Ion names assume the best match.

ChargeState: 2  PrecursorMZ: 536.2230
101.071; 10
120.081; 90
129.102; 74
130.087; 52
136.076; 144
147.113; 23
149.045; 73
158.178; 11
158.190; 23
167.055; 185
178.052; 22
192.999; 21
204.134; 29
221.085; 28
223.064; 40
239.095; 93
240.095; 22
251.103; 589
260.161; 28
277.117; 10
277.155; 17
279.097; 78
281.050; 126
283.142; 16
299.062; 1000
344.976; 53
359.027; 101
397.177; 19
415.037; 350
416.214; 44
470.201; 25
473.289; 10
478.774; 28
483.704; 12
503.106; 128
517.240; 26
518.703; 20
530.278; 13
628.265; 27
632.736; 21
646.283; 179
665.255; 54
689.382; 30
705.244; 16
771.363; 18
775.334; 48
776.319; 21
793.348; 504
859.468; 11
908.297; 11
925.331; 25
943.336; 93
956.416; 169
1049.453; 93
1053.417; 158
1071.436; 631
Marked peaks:
147.113  y(1) +K
204.134  y(2) +G
646.283  y(5) +E[Cation:Na]QY
793.348  y(6) +F
397.177  y(6)++
956.416  y(7) +Y
279.097  b(2) +DY
705.244  b(5) +FE[Cation:Na]Q
925.331  b(7) +YG
129.102  y(1)-H2O
130.087  y(1)-NH3
628.265  y(5)-H2O
775.334  y(6)-H2O
776.319  y(6)-NH3
470.201  y(7)-NH3++
908.297  b(7)-NH3
251.103  a(2)
1071.436  parent
101.071  Q immonium
120.081  F immonium
136.076  Y immonium
Candidate: DYFEQYGK plus a sodium ion in place of a proton (+21.982 Da), site not determined (confidence 90%)
Neutral mass: 1070.431 Da

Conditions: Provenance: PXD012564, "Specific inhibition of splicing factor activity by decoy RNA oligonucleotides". The sample was obtained from Homo sapiens. Sample details: strain: HEK293; material: nuclear extract; extract: biotinylated RNA oligonucleotide pull-down. Proteins were proteolysed with trypsin. Source instrument: Q Exactive. These are deconvoluted peaks, so an ion of higher charge, the precursor included, can appear at its 1+ m/z.